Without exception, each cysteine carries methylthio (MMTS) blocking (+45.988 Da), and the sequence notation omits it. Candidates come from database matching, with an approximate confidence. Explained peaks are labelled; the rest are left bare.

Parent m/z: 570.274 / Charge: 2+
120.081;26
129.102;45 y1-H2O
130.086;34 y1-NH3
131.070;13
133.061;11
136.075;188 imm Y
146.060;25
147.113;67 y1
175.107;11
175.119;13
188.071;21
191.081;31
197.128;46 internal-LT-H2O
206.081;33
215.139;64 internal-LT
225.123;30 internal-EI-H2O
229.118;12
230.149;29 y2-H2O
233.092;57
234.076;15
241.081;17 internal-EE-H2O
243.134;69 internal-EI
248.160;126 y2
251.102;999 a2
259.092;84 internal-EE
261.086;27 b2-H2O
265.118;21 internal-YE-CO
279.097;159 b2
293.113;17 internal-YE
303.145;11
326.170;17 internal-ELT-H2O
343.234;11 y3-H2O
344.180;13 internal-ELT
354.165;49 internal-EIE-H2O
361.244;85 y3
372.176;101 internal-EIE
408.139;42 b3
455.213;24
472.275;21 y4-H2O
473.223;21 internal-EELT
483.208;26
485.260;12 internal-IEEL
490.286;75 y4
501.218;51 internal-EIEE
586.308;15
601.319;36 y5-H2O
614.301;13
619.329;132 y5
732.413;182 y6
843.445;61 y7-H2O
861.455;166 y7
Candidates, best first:
1) DYEIEELTK, 0.99
Calculated monoisotopic mass: 1138.5394 Da
Measured neutral mass: 1138.533 Da
Stretches of unproven order: D1-Y2

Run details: This sample is of Marchantia polymorpha origin. Proteolytic enzyme: trypsin. Acquired on Orbitrap Exploris 480 with HCD.